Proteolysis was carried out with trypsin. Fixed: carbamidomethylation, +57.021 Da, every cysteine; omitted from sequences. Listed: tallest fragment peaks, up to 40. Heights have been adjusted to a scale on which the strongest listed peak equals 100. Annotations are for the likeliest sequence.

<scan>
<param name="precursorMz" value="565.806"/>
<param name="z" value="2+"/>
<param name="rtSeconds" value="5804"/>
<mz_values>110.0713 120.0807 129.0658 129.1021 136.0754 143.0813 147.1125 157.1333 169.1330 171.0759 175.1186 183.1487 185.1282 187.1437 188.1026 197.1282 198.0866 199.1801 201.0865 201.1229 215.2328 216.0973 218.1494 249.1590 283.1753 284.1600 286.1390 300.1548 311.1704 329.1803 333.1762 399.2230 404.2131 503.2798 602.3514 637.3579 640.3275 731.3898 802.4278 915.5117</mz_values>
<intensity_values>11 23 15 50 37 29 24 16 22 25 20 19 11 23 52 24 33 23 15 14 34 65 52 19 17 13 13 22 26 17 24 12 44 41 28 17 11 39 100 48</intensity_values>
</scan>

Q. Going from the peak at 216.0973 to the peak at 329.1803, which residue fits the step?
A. The residue matching the gap of 113.0830 is leucine or isoleucine (L/I), residue mass 113.0841.

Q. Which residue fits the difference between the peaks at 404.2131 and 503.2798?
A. The peaks are 99.0667 apart, matching valine (V) with residue mass 99.0684.

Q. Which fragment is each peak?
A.
129.1021: y1-H2O
147.1125: y1
157.1333: LA-CO internal
185.1282: LA internal
188.1026: a2
198.0866: b2-H2O
201.0865: AE internal
201.1229: y2-NH3
216.0973: b2
218.1494: y2
286.1390: VAD internal
300.1548: AEV internal
311.1704: b3-H2O
329.1803: b3
333.1762: y3
399.2230: AEVV internal
404.2131: y4
503.2798: y5
602.3514: y6
731.3898: y7
802.4278: y8
915.5117: y9

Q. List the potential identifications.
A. NTLAEVVADAK
Confidence: 99%

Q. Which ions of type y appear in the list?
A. y1, y2, y3, y4, y5, y6, y7, y8 and y9.

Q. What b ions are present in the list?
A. b2 and b3.

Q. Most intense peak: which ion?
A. What appears at m/z 802.4278 is y8, namely the last 8 residues (AEVVADAK), charge 1+.

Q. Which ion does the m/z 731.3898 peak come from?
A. The identity of the m/z 731.3898 peak is y7: the last 7 residues (EVVADAK), charge 1+.